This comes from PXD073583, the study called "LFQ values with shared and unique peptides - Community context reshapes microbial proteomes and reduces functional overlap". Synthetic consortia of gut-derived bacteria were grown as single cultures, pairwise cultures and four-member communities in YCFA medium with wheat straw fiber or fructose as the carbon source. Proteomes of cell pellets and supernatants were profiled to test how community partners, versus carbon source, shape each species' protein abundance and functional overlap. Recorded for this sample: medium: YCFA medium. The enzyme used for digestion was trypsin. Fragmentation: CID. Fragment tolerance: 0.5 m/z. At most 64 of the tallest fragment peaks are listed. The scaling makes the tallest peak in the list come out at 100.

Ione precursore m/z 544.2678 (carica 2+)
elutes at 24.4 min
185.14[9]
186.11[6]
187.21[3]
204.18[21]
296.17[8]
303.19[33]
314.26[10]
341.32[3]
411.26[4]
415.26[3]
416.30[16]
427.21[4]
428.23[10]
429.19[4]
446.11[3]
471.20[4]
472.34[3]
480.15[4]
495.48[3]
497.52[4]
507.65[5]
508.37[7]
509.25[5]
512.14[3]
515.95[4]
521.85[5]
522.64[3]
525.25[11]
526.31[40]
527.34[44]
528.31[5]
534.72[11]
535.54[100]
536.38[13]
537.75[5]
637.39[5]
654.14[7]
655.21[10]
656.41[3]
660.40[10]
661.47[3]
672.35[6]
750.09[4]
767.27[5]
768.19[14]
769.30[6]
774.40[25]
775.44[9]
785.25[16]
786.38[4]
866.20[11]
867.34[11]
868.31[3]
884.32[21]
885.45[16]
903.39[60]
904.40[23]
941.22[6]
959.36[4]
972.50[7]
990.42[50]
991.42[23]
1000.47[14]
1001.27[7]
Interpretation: PSENDEIVGK (near certain)
Elemental formula: C45H74N12O19
Matched intensity: 70%
Bonds covered: 7 of 9
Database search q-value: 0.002
Protein match: Cell wall-associated hydrolase, NlpC family (SAMN02745229_03525, A0A1M6DH98)
Residues: 142-151
Observed mass: 1086.521 Da
Residues whose order the peaks leave open: D5-E6, G9-K10
Fragment ions: y2 (204.18); y3 (303.19); y4 (416.30); y6 (660.40); y7 (774.40); y8 (903.39); y9 (990.42); b2 (185.14); b3 (314.26); b4 (428.23); b6 (672.35); b7 (785.25); b8 (884.32); y5-H2O (527.34); y9-H2O (972.50); b3-H2O (296.17); b4-NH3 (411.26); b5-H2O (525.25); b6-H2O (654.14); b6-NH3 (655.21); b7-H2O (767.27); b8-NH3 (867.34); prec-H2O++ (535.54); b4 13C (429.19); y6 13C (661.47); y7 13C (775.44); b7 13C (786.38); b8-NH3 13C (868.31); y8 13C (904.40); y9 13C (991.42)